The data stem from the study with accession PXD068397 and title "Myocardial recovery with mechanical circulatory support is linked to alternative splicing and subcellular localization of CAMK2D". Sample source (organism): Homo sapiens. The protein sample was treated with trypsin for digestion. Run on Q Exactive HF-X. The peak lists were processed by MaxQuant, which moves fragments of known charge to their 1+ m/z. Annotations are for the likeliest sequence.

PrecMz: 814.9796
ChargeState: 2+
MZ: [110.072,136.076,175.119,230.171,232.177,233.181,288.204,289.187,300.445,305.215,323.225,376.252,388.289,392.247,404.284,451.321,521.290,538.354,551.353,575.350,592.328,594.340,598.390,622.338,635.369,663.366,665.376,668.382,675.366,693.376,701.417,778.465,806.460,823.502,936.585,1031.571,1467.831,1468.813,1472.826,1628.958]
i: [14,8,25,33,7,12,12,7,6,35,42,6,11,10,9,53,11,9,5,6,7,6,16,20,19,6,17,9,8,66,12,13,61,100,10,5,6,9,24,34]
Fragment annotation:
305.215  intact tag
392.247  b1+
451.321  y1+
521.290  b2+
594.340  a3+
598.390  y2+
622.338  b3+
665.376  a4+
675.366  b4-H2O+
693.376  b4+
778.465  a5+
806.460  b5+
823.502  y5+
936.585  y6+
1031.571  b8+
1628.958  parent+
Top hit: [+304.2071]-SETALPGAFK[+304.2071]
Est. probability: 99%
Modified residues: a TMTpro tag on the N-terminus and a TMTpro tag on K10
Mass error: +1.0 ppm
Cleavages seen: 7 of 9
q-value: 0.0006
Protein: Myosin-9 (MYH9, P35579)
Organism: Homo sapiens
Observed mass: 1627.945 Da
Specificity: one end was not made by the enzyme